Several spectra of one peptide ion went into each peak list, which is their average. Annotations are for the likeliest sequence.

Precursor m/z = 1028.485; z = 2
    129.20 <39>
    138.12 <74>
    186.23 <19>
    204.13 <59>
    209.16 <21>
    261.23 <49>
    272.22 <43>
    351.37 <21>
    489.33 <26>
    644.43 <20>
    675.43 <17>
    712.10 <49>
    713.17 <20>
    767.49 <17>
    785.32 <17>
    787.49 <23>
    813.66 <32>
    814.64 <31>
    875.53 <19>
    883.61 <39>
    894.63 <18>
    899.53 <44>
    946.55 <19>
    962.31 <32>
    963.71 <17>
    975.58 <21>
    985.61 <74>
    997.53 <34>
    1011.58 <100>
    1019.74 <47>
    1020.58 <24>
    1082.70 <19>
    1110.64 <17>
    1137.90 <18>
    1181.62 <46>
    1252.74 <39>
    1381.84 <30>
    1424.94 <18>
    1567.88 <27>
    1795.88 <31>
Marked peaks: 261.23 (y2) | 1019.74 (prec-H2O++) | 1181.62 (b10) | 1252.74 (b11) | 883.61 (b7) | 129.20 (a1 or y1-H2O) | 997.53 (b8) | 1795.88 (b16) | 1381.84 (b12) | 1567.88 (b14) | 489.33 (y4) | 787.49 (y7-NH3) | 875.53 (y8) | 1082.70 (a9) | 946.55 (y9) | 1110.64 (b9) | 675.43 (y6)
Possible peptides:
- RVEGYYDNLAAEGELDNK | very strong, 99%
Elemental formula: C88H134N24O33
Calculated mass: 2054.9545 Da
Explained intensity: 40%
Cleavages seen: 8 of 17
Order taken from the database: R1-D7, G13-E14, L15-D16, N17-K18

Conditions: Sample: Zea mays. Ions fragmented via HCD. MS2 resolution: low (0.5 m/z tolerance).